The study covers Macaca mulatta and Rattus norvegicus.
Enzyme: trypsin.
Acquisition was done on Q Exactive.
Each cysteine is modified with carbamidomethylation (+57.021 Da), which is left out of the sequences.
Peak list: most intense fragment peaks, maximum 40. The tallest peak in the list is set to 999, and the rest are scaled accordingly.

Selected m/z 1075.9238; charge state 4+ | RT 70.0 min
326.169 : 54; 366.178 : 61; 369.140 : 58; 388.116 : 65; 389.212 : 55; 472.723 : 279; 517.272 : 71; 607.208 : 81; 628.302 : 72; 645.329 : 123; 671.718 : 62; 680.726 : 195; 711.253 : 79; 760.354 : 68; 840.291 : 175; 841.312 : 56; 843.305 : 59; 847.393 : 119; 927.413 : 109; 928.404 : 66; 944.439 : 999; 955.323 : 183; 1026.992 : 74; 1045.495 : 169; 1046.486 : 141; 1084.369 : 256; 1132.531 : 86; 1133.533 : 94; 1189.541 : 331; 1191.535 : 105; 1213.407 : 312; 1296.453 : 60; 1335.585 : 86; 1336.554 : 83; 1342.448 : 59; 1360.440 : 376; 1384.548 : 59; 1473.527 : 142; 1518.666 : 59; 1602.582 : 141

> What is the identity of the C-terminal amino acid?
Lysine, i.e. K.

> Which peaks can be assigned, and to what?
b3	366.178
y3	389.212
y8++	472.723
y4	517.272
b10++	607.208
y5-NH3	628.302
y5	645.329
b11-H2O++	671.718
b11++	680.726
b6	711.253
y6	760.354
b7	840.291
b14-H2O++	843.305
y7	847.393
y8-NH3	927.413
y8	944.439
b8	955.323
y9	1045.495
b9	1084.369
y10	1132.531
y10 M+1	1133.533
y11	1189.541
b10	1213.407
b11-CH4SO	1296.453
b11-H2O	1342.448
b11	1360.440
b12	1473.527
y14	1518.666
b13	1602.582

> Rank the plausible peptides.
DLHDDDEDEEM[Oxidation]LETADGESM[Oxidation]NTEESNQGSTPSDQQQNK (confidence 0.99)

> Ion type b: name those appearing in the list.
b3, b6, b7, b8, b9, b10, b11, b12 and b13.

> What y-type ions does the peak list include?
y3, y4, y5, y6, y7, y8, y9, y10, y11 and y14.

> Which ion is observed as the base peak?
m/z 944.439 represents y8, namely the last 8 residues (PSDQQQNK), charge 1+.